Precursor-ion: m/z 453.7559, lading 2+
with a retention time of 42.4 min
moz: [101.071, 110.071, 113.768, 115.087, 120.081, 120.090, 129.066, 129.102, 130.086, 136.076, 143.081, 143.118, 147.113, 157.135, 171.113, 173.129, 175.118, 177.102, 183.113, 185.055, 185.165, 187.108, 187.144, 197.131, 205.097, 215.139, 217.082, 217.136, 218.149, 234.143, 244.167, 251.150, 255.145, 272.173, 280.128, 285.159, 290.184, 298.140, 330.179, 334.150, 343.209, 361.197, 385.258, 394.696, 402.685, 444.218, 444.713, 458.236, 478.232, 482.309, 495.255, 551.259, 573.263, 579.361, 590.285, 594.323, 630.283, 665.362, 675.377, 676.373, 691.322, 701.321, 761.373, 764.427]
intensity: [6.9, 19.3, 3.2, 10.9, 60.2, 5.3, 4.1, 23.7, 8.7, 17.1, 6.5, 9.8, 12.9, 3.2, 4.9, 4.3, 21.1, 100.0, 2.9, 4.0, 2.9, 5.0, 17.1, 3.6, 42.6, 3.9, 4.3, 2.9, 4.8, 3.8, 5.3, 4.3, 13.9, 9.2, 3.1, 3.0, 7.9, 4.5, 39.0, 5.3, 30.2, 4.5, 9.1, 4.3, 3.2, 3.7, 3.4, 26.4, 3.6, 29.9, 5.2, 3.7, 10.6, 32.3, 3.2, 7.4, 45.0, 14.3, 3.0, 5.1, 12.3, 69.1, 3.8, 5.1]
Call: AAVAVNYAK
Confidence in the match: very likely
Formula: C41H67N11O12 | Monoisotopic mass: 905.4971 Da | Precursor error: +0.2 ppm | Bond coverage: 6 of 8 | Organism: Candida albicans | Peptide ends: one end was not made by the enzyme
Assigned peaks: {"y(1)": 147.113, "y(2)": 218.149, "y(4)": 495.255, "y(5)": 594.323, "y(6)": 665.362, "y(7)": 764.427, "b(2)": 143.081, "y(1)-H2O": 129.102, "y(1)-NH3": 130.086, "y(4)-NH3": 478.232, "a(2)": 115.087, "Y immonium": 136.076}

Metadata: Digestion enzyme: trypsin. Acquired with HCD fragmentation.